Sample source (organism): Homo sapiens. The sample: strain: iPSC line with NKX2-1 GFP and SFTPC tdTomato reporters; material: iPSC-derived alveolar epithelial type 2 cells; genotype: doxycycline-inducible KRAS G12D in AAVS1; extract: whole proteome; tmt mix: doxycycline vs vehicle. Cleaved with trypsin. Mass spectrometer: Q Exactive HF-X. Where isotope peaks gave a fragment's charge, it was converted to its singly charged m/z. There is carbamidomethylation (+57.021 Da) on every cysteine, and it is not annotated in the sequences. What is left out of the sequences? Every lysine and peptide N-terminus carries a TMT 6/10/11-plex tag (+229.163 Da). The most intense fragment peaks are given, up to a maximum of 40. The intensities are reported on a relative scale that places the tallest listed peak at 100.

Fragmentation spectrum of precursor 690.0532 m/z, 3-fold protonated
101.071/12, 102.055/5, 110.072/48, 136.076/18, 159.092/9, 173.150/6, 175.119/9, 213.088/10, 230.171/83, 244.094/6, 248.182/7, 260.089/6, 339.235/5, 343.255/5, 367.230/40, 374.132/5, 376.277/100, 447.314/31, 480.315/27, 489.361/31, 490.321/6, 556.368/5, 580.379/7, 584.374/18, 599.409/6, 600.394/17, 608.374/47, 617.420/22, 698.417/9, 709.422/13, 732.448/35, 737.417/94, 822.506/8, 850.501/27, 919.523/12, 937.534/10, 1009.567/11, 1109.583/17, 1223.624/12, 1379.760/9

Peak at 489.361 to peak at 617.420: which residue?
The spacing of 128.059 matches glutamine (Q), whose residue mass is 128.059.

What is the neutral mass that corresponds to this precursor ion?
It comes to 2067.138 Da, via (m/z − 1.00728) × 3.

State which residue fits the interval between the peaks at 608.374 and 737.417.
The gap equals 129.043 and corresponds to glutamate (E), which has a residue mass of 129.043.

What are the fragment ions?
mz,ion
376.28,y1 +K
489.36,y2 +I
617.42,y3 +Q
732.45,y4 +D
367.23,b1 +H
480.32,b2 +I
608.37,b3 +Q
737.42,b4 +E
850.50,b5 +L
937.53,b6 +S
1109.58,b8 +GD
1223.62,b9 +N
599.41,y3-H2O
600.39,y3-NH3
919.52,b6-H2O
339.24,a1
580.38,a3
709.42,a4
822.51,a5
244.09,internal-DQ
260.09,internal-SGD
374.13,internal-SGDN
101.07,immonium Q
102.06,immonium E
110.07,immonium H
230.17,cleaved tag

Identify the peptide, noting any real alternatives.
HIQELSGDNIDQIK
How sure: almost certain

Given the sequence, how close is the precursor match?
The theoretical m/z is 690.0528, which gives an error of +0.6 ppm.

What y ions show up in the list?
y1, y2, y3 and y4.

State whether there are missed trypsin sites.
No missed cleavages.

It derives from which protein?
Uroporphyrinogen-III synthase (Mgu, P10746), residues 207 to 220.